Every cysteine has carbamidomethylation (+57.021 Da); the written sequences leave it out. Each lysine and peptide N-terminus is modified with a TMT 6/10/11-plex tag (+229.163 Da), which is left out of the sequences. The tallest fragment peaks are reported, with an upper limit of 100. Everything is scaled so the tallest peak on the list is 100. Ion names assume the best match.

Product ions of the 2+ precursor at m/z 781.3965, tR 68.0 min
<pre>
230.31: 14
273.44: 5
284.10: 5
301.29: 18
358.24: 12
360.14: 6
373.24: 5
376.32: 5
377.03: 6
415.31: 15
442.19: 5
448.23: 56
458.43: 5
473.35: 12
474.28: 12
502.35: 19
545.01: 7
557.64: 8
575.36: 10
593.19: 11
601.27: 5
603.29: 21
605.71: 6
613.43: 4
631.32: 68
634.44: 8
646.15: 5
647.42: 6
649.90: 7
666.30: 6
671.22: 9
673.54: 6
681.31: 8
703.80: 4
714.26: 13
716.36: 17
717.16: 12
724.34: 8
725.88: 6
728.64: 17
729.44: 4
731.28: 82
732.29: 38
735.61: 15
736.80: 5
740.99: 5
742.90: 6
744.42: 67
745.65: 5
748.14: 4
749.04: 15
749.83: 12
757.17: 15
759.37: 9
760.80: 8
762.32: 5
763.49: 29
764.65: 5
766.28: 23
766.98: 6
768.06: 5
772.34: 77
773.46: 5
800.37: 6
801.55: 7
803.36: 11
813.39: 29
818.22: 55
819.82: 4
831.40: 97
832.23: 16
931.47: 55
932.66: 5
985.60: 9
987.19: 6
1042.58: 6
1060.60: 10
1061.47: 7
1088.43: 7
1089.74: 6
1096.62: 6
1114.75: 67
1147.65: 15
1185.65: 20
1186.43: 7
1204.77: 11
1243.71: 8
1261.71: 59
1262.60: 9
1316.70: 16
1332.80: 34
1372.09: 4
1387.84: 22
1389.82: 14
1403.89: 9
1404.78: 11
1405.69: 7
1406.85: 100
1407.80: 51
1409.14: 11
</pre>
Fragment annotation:
| m/z | ion |
|---|---|
| 301.29 | b1 |
| 358.24 | b2 |
| 360.14 | y3-NH3 |
| 415.31 | b3 |
| 448.23 | y4 |
| 474.28 | a4 |
| 502.35 | b4 |
| 613.43 | b5-H2O |
| 631.32 | b5 |
| 634.44 | y6 |
| 716.36 | a6 |
| 731.28 | y7 |
| 732.29 | y7 isotope |
| 744.42 | b6 |
| 772.34 | prec-H2O++ |
| 800.37 | y8-H2O |
| 813.39 | b7-H2O |
| 818.22 | y8 |
| 831.40 | b7 |
| 832.23 | b7 isotope |
| 931.47 | y9 |
| 932.66 | y9 isotope |
| 985.60 | b9 |
| 1042.58 | y10-H2O |
| 1060.60 | y10 |
| 1061.47 | y10 isotope |
| 1096.62 | b10-H2O |
| 1114.75 | b10 |
| 1147.65 | y11 |
| 1185.65 | b11 |
| 1261.71 | y13 |
| 1262.60 | y13 isotope |
| 1316.70 | b12 |
| 1387.84 | b13 |
Hits: {"AGGSQ(+0.98)LSPGEAMAR": "99%"}
Formula: C61[13C]4H109N18[15N]O23S | Theoretical neutral mass: 1560.7769 Da | Bonds covered: 13 of 13 | Source protein: Ubiquitinconjugating enzyme subfamily protein (PAPYR_6789, A0ABQ8UK41) | Protein positions: 927-940 | Organism: Paratrimastix pyriformis | Order not fixed by the main ion series: none

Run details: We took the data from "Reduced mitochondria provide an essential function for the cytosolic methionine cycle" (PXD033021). Sample organism: Paratrimastix pyriformis. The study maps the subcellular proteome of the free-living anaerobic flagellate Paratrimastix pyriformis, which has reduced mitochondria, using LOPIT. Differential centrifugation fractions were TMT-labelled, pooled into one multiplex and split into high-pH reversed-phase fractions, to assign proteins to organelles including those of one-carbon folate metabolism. Sample details: material: cells; tmt channels: differential centrifugation subcellular fractions (LOPIT). Protease used: trypsin. The spectra come from Orbitrap Fusion, and fragmentation was by CID. Fragment masses are of low resolution, good to about 0.5 m/z.